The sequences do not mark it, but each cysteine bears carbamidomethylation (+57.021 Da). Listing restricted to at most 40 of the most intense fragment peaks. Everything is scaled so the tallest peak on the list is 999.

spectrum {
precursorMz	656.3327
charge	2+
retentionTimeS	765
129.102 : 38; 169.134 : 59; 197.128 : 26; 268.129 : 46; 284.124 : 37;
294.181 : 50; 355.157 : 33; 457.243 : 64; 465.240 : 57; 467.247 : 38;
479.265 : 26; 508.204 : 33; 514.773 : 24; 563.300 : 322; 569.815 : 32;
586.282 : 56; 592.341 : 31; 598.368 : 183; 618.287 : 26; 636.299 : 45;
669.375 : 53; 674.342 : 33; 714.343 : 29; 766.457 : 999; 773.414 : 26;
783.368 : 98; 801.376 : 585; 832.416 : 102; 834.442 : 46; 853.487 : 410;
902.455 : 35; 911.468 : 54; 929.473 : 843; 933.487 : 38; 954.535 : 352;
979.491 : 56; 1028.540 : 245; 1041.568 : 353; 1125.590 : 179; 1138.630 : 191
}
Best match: ADPVKSQEYFK [99%]
Modified residues: none
Chemical formula: C60H90N14O19
Monoisotopic mass: 1310.6507 Da
Observed mass: 1310.651 Da
Stretches of unproven order: A1-D2, F10-K11
Ion assignments: y2 294.181; y3 457.243; y4 586.282; y5 714.343; y6 801.376; y7 929.473; y7^2 465.240; y8 1028.540; y8^2 514.773; y9 1125.590; y9^2 563.300; b3 284.124; y1-H2O 129.102; y6-H2O 783.368; y7-H2O 911.468; internal-PV-CO 169.134; internal-PV 197.128; internal-SQEY 508.204
Likely co-fragmented peptide: ATPSTSPAPAIAAR, 2+, precursor 655.86. Ions: y6 598.368; y8 766.457; y9 853.487; y10 954.535; y11 1041.568

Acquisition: Source organism: Polytomella sp. SAG 198.80. The proteins were cleaved with trypsin. The mass spectrometer used for acquisition was Q Exactive HF.